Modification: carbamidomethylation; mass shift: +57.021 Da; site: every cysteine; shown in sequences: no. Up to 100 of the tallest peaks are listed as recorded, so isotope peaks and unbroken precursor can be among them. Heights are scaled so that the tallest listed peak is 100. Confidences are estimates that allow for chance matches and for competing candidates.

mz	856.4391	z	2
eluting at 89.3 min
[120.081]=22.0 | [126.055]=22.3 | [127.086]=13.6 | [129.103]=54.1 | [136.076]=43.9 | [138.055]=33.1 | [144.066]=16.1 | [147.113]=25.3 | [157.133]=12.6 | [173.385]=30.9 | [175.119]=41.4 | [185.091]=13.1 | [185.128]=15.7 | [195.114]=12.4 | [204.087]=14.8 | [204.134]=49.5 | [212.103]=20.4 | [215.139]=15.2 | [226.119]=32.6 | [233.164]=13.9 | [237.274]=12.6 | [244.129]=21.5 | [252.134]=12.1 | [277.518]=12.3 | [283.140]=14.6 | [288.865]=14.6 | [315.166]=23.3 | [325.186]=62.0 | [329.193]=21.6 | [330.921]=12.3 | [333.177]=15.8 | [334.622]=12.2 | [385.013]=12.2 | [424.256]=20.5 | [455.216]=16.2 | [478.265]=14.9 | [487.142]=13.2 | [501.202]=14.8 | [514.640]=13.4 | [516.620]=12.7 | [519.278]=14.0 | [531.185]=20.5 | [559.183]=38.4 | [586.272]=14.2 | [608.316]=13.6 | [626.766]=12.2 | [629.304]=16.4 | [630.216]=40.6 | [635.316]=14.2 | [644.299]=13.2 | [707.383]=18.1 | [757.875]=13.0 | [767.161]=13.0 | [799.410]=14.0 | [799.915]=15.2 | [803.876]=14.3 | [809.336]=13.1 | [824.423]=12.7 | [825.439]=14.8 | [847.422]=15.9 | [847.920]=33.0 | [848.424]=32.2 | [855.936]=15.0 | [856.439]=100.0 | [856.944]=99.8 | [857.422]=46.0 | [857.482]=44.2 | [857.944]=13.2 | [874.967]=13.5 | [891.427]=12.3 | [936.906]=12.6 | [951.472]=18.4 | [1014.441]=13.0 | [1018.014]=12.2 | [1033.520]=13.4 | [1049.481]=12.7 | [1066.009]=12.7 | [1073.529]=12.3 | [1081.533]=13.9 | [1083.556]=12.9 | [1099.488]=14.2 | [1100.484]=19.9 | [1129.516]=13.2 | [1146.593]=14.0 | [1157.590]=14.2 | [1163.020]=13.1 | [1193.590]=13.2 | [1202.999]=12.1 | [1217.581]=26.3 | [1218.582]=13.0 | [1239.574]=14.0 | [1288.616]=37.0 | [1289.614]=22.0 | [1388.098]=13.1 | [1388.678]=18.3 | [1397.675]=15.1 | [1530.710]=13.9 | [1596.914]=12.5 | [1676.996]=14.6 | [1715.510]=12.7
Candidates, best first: {"NPIVAHEFLGDSLDGK": "very high, 99%"}
Modified residues: none
Monoisotopic mass: 1710.8577 Da
Mass error: +3.5 ppm
Intensity explained: 36%
Order not shown by the fragments: H6-E7, F8-D11, S12-D14
Ion assignments:
147.113	y1
204.134	y2
519.278	y5
951.472	y9
1217.581	y11
1288.616	y12
799.410	y15++
212.103	b2
325.186	b3
424.256	b4
1193.590	b11
129.103	y1-H2O
478.265	b5-NH3
891.427	b8-NH3
847.422	precursor-H2O++
847.920	precursor-NH3++
856.439	precursor++
120.081	Imm-F
799.915	y15++ isotope
848.424	precursor-NH3++ isotope
856.944	precursor++ isotope
1218.582	y11 isotope
1289.614	y12 isotope

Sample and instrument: Sample details: organism: human gut microbiota; material: fecal microbes (stool). The sample was digested using trypsin. The instrument in this experiment was Orbitrap Fusion; ions were fragmented by HCD.